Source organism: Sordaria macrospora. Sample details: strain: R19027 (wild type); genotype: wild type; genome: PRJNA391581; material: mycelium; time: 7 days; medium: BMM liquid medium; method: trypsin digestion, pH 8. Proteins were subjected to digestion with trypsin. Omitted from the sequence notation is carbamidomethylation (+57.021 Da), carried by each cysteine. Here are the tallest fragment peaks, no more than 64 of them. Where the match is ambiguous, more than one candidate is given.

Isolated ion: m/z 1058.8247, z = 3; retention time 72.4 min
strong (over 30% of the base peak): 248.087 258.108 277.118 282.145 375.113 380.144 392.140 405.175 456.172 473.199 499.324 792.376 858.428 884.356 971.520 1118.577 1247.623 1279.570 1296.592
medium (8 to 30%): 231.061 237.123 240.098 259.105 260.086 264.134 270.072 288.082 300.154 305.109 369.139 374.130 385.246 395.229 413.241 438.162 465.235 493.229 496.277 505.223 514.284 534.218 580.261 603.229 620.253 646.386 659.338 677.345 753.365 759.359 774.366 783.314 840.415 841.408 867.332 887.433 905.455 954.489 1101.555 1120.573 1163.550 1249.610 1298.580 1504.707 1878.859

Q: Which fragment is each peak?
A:
m/z 231.061: y2-NH3
m/z 240.098: EQ-H2O internal
m/z 248.087: y2
m/z 258.108: EQ internal
m/z 259.105: SGN internal
m/z 260.086: b3
m/z 277.118: FE internal
m/z 282.145: PTT-H2O internal
m/z 288.082: y3-NH3
m/z 300.154: PTT internal
m/z 305.109: y3
m/z 374.130: b4
m/z 375.113: y4-NH3
m/z 380.144: TYD internal
m/z 392.140: y4
m/z 405.175: FEQ internal
m/z 413.241: PTTI internal
m/z 456.172: b5-NH3
m/z 473.199: b5
m/z 493.229: ITYD internal
m/z 505.223: y5
m/z 514.284: PTTIT internal
m/z 534.218: FEQE internal
m/z 603.229: y6-NH3
m/z 620.253: y6
m/z 677.345: PTTITY internal
m/z 759.359: b8
m/z 783.314: y7
m/z 840.415: b9-H2O
m/z 841.408: b9-NH3
m/z 858.428: b9
m/z 867.332: y8-NH3
m/z 884.356: y8
m/z 954.489: b10-NH3
m/z 971.520: b10
m/z 1101.555: b11-NH3
m/z 1118.577: b11
m/z 1247.623: b12
m/z 1279.570: y12-NH3
m/z 1296.592: y12
m/z 1504.707: b14
m/z 1878.859: b18

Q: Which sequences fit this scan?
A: GDSNVKGTVIFEQESESAPTTITYDISGND
Chance of being right: 99%

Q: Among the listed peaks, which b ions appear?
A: b3, b4, b5, b8, b9, b10, b11, b12, b14 and b18.

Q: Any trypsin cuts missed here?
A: The enzyme failed to cut after K6, giving a count of 1.

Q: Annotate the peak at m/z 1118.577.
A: The peak at m/z 1118.577 belongs to b11, i.e. the first 11 residues (GDSNVKGTVIF), charge 1+.

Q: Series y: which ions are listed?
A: y2, y3, y4, y5, y6, y7, y8 and y12.